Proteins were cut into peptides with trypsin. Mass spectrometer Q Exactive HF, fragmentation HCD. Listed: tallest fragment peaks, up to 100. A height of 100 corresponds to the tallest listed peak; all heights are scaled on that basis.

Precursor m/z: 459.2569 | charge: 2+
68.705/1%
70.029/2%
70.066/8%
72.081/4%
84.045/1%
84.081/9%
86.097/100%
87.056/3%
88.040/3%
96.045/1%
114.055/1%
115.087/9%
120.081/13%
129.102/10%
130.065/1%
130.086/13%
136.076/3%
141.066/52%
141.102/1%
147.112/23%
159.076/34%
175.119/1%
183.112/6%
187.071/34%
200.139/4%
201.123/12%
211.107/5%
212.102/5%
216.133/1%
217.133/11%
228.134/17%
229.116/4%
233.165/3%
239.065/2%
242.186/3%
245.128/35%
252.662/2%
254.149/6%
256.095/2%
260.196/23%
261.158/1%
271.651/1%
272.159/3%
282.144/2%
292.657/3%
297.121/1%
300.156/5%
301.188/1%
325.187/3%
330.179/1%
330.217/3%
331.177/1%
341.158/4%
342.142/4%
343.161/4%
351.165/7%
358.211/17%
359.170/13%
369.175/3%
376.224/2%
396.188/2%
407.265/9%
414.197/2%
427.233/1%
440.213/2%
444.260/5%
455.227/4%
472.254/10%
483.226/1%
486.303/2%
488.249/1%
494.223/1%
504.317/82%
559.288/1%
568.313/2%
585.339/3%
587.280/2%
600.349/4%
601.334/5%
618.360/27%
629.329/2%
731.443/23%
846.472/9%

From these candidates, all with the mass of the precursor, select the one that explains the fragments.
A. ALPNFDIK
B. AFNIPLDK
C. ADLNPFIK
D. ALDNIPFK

C
b and y ions with a match: 3 for A, 2 for B, 11 for C and 7 for D.

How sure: very strong
Ions assigned:
70.066	imm. P
84.081	imm. K-NH3
86.097	imm. L/I
87.056	imm. N
88.040	imm. D
120.081	imm. F
129.102	y1-H2O
130.086	y1-NH3
147.112	y1
159.076	a2
187.071	b2
200.139	LN-CO internal
201.123	DL-CO internal
212.102	NP internal
217.133	PF-CO internal
228.134	LN internal
229.116	DL internal
233.165	FI-CO internal
242.186	y2-H2O
245.128	PF internal
252.662	y4^2
260.196	y2
261.158	FI internal
272.159	a3
282.144	b3-H2O
300.156	b3
325.187	LNP internal
343.161	DLN internal
358.211	PFI internal
359.170	NPF internal
396.188	b4-H2O
407.265	y3
414.197	b4
440.213	DLNP internal
472.254	LNPF internal
486.303	y4-H2O
494.223	b5-NH3
504.317	y4
601.334	y5-NH3
618.360	y5
731.443	y6
846.472	y7